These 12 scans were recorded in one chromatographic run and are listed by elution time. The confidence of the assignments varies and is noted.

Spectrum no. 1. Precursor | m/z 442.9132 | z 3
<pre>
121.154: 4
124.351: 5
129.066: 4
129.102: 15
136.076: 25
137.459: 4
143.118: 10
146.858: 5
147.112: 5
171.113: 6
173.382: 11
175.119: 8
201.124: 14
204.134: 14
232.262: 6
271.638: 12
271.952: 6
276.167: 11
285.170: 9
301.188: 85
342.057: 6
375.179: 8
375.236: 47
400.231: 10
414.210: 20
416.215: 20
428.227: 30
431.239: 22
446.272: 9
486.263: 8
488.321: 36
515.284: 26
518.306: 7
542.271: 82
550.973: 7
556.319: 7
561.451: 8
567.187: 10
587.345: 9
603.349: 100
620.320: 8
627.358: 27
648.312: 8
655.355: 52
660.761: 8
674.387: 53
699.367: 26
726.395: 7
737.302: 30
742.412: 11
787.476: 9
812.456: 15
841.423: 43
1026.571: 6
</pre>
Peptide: IKEN(+0.98)VGGLVDPGK
Estimated probability: 95%
Also possible: none
Ions assigned:
- y1, 147.112
- y2, 204.134
- y3, 301.188
- y4, 416.215
- y5, 515.284
- y8, 742.412
- b4, 486.263
- b7, 699.367
- b8, 812.456
- y1-H2O, 129.102

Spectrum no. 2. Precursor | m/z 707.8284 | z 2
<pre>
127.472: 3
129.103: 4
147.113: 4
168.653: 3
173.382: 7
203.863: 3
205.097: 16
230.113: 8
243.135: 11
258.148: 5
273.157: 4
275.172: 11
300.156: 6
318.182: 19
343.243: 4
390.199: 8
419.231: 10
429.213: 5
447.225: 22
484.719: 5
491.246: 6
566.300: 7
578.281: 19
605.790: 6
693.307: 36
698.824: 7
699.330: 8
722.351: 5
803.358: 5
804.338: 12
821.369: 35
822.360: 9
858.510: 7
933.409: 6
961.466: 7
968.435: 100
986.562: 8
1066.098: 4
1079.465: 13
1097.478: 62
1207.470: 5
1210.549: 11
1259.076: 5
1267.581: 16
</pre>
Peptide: FGLEFQDSTN(+0.98)QK
Estimated probability: 90%
Also possible: FGLEFQDSTNQ(+0.98)K (5%)
Ions assigned under the best match:
- y1, 147.113
- y2, 275.172
- y3, 390.199
- y4, 491.246
- y5, 578.281
- y6, 693.307
- y7, 821.369
- y8, 968.435
- y8++, 484.719
- y9, 1097.478
- y10, 1210.549
- y10++, 605.790
- y11, 1267.581
- b2, 205.097
- b3, 318.182
- b4, 447.225
- b6, 722.351
- y1-H2O, 129.103
- y2-NH3, 258.148
- y7-H2O, 803.358
- y7-NH3, 804.338
- y9-H2O, 1079.465
- b4-H2O, 429.213
- a4, 419.231
- parent-H2O++, 698.824
- int. LE, 243.135
- int. GLE, 300.156
- parent-H2O++ 13C, 699.330

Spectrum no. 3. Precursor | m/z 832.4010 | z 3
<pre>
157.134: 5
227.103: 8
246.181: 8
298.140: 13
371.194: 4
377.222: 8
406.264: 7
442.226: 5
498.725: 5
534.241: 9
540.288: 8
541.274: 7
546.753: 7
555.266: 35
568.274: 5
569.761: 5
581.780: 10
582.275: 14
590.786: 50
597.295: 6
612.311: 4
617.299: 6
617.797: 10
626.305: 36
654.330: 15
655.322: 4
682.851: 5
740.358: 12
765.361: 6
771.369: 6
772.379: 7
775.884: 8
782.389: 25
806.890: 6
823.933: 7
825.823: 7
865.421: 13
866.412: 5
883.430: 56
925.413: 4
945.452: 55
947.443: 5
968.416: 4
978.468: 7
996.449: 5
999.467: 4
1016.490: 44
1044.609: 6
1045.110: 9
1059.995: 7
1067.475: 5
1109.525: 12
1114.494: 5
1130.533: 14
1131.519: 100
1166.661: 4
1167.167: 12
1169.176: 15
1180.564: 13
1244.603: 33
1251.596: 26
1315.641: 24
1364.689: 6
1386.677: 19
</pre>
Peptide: unassigned

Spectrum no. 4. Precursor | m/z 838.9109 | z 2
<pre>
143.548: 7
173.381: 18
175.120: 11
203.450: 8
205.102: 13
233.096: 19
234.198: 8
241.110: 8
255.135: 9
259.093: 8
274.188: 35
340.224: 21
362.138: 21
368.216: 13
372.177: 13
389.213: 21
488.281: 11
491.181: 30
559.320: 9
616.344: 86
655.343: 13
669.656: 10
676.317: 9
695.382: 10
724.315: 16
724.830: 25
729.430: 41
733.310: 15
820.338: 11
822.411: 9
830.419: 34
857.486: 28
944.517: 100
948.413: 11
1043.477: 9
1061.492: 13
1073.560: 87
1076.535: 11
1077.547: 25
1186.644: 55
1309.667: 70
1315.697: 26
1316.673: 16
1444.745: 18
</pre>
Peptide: TMEQ(+0.98)LESQLGAVDVR
Estimated probability: 99%
Also possible: none
Ions assigned:
- y1, 175.120
- y2, 274.188
- y3, 389.213
- y4, 488.281
- y5, 559.320
- y6, 616.344
- y7, 729.430
- y8, 857.486
- y9, 944.517
- y10, 1073.560
- y11, 1186.644
- y12, 1315.697
- y13, 1444.745
- b2, 233.096
- b3, 362.138
- b4, 491.181
- b6, 733.310
- b7, 820.338
- b8, 948.413
- b9, 1061.492
- b9-H2O, 1043.477
- a2, 205.102
- int. EQ(+0.98), 259.093
- int. EQ(+0.98)L, 372.177

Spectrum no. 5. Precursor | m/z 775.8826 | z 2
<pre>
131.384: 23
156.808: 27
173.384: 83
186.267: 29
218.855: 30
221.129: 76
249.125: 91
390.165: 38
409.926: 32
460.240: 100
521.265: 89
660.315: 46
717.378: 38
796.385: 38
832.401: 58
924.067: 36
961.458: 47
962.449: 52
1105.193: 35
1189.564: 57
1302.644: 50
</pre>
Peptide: TFLDLEDSVAPSEK
Estimated probability: 90%
Also possible: none
Ions assigned:
- y4, 460.240
- y7, 717.378
- y8, 832.401
- y9, 961.458
- y11, 1189.564
- y12, 1302.644
- b2, 249.125
- a2, 221.129

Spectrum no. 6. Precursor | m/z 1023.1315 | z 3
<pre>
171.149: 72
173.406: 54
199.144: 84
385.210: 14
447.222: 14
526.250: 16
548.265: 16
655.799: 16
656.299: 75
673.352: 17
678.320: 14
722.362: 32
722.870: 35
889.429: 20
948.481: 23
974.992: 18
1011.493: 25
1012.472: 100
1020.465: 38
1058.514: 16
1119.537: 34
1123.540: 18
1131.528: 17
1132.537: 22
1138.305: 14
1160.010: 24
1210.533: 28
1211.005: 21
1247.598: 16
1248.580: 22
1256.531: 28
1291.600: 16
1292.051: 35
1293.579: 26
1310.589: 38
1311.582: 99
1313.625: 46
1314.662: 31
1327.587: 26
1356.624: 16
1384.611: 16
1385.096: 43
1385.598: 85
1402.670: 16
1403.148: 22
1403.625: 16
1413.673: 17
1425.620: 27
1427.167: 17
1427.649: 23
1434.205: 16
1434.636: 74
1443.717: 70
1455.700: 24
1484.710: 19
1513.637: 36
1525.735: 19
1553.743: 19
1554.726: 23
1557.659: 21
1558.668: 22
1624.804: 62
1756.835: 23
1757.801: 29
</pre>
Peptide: VVVDAYTGAMHFYVSDPSDPM(+15.99)IQ(+0.98)SYEK with an M+1 precursor
Estimated probability: 90%
Also possible: none
Ions assigned:
- y4, 526.250
- y8, 1012.472
- y11, 1311.582
- y11++, 656.299
- y13, 1513.637
- y20++, 1160.010
- y21++, 1210.533
- y22++, 1292.051
- y23++, 1327.587
- y24++, 1385.096
- y25++, 1434.636
- b2, 199.144
- b12, 1291.600
- b14, 1553.743
- y11-H2O, 1293.579
- y25-H2O++, 1425.620
- a2, 171.149
- int. VVDA, 385.210
- y24++ 13C, 1385.598

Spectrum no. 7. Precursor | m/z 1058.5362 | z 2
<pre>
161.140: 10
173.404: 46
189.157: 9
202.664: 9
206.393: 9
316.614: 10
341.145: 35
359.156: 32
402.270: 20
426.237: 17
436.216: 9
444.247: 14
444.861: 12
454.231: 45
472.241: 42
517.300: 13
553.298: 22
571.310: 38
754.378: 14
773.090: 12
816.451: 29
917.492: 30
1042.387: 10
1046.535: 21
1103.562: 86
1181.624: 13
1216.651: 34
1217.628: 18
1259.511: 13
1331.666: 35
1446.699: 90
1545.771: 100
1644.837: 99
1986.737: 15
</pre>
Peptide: AADTIVVDDLGETGLEDAIAK
Estimated probability: 99%
Also possible: none
Ions assigned:
- y4, 402.270
- y5, 517.300
- y8, 816.451
- y9, 917.492
- y10, 1046.535
- y11, 1103.562
- y12, 1216.651
- y13, 1331.666
- y14, 1446.699
- y15, 1545.771
- y16, 1644.837
- b4, 359.156
- b5, 472.241
- b6, 571.310
- b4-H2O, 341.145
- b5-H2O, 454.231
- b6-H2O, 553.298
- a5, 444.247

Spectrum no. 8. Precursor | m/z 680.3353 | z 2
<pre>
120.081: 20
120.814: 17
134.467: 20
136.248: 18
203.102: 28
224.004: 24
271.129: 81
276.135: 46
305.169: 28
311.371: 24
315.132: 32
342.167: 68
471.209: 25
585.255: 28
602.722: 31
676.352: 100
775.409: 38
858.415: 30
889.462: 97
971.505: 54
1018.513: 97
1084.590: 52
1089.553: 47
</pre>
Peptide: (+27.99)-ELAENVAESLEK
Estimated probability: 40%
Also possible: none
Ions assigned:
- y6, 676.352
- y8, 889.462
- y9, 1018.513
- y10, 1089.553
- b2, 271.129
- b3, 342.167
- b4, 471.209
- b5, 585.255
- int. AEN, 315.132

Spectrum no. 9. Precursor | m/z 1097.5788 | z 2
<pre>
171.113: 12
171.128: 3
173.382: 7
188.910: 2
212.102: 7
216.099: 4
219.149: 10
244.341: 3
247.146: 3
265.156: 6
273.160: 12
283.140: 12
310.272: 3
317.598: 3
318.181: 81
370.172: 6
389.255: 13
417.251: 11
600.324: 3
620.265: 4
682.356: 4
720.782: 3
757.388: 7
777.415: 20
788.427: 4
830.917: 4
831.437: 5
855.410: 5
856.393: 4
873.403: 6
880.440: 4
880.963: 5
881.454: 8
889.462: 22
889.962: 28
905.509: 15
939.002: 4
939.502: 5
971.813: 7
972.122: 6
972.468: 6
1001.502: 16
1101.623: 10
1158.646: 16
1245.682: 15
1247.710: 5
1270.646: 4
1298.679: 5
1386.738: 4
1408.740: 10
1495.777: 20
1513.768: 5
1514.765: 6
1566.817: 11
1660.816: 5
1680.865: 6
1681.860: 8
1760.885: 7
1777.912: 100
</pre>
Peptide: AVFVPNASYSGPVKPSLSQFV
Estimated probability: 99%
Also possible: none
Ions assigned:
- y2, 265.156
- y7, 777.415
- y8, 905.509
- y10, 1101.623
- y11, 1158.646
- y12, 1245.682
- y13, 1408.740
- y14, 1495.777
- y15, 1566.817
- y16, 1680.865
- y17, 1777.912
- y17++, 889.462
- y18++, 939.002
- b2, 171.113
- b3, 318.181
- b4, 417.251
- y2-H2O, 247.146
- y17-NH3, 1760.885
- b7-NH3, 682.356
- a4, 389.255
- int. PN, 212.102
- int. SQ, 216.099
- int. PNA, 283.140
- int. PNAS, 370.172
- int. PNASYS, 620.265
- y17++ 13C, 889.962
- y18++ 13C, 939.502
- y16 13C, 1681.860

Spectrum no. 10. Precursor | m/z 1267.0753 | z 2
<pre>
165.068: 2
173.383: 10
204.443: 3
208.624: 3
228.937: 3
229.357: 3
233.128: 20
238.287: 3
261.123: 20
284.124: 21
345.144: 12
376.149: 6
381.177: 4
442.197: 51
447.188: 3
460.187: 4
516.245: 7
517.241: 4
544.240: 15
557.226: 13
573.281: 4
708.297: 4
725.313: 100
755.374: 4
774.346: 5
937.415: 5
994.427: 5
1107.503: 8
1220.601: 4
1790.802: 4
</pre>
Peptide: AIMDAASGGYGLIDGTDTVPADPYY
Estimated probability: 90%
Also possible: none
Ions assigned:
- y2, 345.144
- y3, 442.197
- y4, 557.226
- y6, 725.313
- b6, 573.281
- b9, 774.346
- b10, 937.415
- b11, 994.427
- b12, 1107.503
- b13, 1220.601
- b19-H2O, 1790.802
- int. PY-CO, 233.128
- int. PY, 261.123
- int. PAD, 284.124
- int. DPY, 376.149
- int. PADP, 381.177
- int. ADPY, 447.188
- int. PADPY, 544.240

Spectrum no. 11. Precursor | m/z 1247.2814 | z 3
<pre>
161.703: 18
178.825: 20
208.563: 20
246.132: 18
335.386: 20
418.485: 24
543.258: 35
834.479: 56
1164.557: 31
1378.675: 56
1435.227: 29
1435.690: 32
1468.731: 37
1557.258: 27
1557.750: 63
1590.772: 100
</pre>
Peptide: FVAGNAPDVIYVNN(+0.98)GGESSTFMADHVLVPLNSYIK
Estimated probability: 45%
Also possible: FVAGNAPDVIYVN(+0.98)NGGESSTFMADHVLVPLNSYIK (10%)
Ions assigned under the best match:
- y7, 834.479
- y25++, 1378.675
- y26++, 1435.227
- y29++, 1590.772
- b6-NH3, 543.258

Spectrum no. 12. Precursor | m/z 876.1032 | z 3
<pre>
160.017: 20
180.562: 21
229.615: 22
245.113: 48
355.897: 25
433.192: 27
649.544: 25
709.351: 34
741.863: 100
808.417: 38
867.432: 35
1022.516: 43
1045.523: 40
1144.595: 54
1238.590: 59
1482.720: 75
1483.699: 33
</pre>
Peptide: ELM(+15.99)GEKLDIVPFSEDVVEYLER
Estimated probability: 90%
Also possible: none
Ions assigned:
- y5, 709.351
- y6, 808.417
- y8, 1022.516
- y10, 1238.590
- y12, 1482.720
- y12++, 741.863
- b9, 1045.523
- b10, 1144.595

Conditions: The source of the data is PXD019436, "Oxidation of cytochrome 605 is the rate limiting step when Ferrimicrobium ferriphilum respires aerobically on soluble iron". The sample under study is from Ferrimicrobium acidiphilum DSM 19497. Recorded for this sample: strain: DSM 19497; material: cells. The digest was prepared with trypsin. Mass spectrometer Orbitrap Fusion, fragmentation HCD.